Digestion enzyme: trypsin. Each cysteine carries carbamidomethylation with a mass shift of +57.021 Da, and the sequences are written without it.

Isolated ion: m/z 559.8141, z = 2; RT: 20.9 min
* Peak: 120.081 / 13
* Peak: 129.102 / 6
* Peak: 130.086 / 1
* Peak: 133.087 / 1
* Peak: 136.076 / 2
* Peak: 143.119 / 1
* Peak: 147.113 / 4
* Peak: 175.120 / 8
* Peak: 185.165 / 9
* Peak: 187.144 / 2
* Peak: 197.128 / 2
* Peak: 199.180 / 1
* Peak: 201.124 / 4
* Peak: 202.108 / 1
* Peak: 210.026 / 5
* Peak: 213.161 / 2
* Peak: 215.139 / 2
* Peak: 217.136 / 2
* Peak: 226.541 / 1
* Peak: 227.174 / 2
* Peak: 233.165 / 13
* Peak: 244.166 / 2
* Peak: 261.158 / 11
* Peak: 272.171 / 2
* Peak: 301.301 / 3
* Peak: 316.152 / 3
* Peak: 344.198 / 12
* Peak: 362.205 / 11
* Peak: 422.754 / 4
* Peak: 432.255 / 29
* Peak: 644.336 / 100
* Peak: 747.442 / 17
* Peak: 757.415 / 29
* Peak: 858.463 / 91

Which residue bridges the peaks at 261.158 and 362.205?
It works out to 101.047, which fits threonine (T) (residue mass 101.048).

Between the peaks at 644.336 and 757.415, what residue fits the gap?
The gap amounts to 113.079; the matching residue is leucine or isoleucine (L/I) at residue mass 113.084.

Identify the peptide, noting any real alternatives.
FLTLPDSLGR (secure)

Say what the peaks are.
y_6 at 644.34; y_8 at 858.46; y_4 at 432.26; y_7 at 757.42; a_2 at 233.17; Imm-F at 120.08; b_3-H2O at 344.20; b_2 at 261.16; b_3 at 362.21; y_1 at 175.12; int(SL) at 201.12; int(LT-H2O) at 197.13; int(LT-CO) at 187.14; int(LT) at 215.14